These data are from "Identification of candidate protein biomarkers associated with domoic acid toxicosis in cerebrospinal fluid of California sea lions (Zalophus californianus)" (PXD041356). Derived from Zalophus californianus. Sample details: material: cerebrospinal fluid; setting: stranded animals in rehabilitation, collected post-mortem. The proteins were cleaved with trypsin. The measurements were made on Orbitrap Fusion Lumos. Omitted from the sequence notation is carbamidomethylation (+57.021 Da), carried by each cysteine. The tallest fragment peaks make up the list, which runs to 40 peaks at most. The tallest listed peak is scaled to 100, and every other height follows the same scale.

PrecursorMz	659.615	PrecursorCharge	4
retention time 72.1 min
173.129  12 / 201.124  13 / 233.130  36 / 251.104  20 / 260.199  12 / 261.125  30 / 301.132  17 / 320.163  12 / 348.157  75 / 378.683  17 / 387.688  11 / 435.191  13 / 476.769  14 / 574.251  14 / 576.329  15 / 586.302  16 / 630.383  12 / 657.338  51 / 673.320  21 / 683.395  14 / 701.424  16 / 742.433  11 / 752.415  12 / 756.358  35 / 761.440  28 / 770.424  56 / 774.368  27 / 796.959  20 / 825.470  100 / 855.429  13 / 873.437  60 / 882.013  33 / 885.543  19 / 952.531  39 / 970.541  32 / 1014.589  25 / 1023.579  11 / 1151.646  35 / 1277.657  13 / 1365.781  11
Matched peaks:
260.199	y2 +LK
630.383	y6
701.424	y7 +A
885.543	y9 +AL
1014.589	y10 +E
1151.646	y11 +H
576.329	y11 2+
1365.781	y13 +TL
683.395	y13 2+
761.440	y15 2+ +GV
796.959	y16 2+ +A
825.470	y17 2+ +G
882.013	y18 2+ +I
574.251	b5
673.320	b6 +V
774.368	b7 +T
387.688	b7 2+
873.437	b8 +V
586.302	b12 2+
756.358	b7-H2O
378.683	b7-H2O 2+
855.429	b8-H2O
173.129	internal VT-CO
201.124	internal VT
Suggested sequence: SKDDQVTVIGAGVTLHEALAAADLLK
Confidence in the match: 99%
PTMs: none
Monoisotopic mass: 2634.4228 Da
Protein match: Transketolase (TKT, A0A6J2C4K6)
Location: 498-523
Precursor neutral mass: 2634.431 Da
Order not shown by the fragments: S1-Q5, T14-L15, A18-L19, A21-L24, L25-K26